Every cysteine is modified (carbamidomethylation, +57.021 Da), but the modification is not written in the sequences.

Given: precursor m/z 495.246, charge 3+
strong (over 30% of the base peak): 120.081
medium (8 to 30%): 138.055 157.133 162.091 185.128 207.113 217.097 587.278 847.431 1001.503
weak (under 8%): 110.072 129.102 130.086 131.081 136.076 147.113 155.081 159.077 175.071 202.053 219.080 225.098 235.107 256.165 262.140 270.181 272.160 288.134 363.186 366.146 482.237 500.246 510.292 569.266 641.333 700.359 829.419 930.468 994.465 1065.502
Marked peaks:
ion	m/z
imm(H)	110.072
imm(F)	120.081
y1-H2O	129.102
y1-NH3	130.086
internal-SA-CO	131.081
y1	147.113
internal-AL-CO	157.133
internal-SA	159.077
internal-AL	185.128
a2	207.113
b2-H2O	217.097
internal-AM(+15.99)	219.080
internal-SH	225.098
b2	235.107
internal-ALA	256.165
y2	262.140
internal-SAL	272.160
b3-H2O	288.134
y3	363.186
internal-AM(+15.99)F	366.146
y4-H2O	482.237
y4	500.246
y5-H2O	569.266
y5	587.278
y6	700.359
y7-H2O	829.419
y7	847.431
y8-CH4SO	930.468
y8	994.465
y9-CH4SO	1001.503
y9	1065.502
Peptide: FSALAM(+15.99)FLSHTDK
Probability: 0.99
Modifications: oxidation on M6; Formula: C67H102N16O20S; Intensity explained: 88%; Bond coverage: 10 of 12; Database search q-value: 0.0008

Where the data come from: The study's record names Spodoptera frugiperda and Trichoplusia ni. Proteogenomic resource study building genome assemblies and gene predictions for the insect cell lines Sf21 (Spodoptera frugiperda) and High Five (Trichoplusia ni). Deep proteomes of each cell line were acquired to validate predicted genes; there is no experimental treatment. Proteins were proteolysed with trypsin. Peaks come from MaxQuant's processed lists, in which most multiply charged fragments are given as 1+.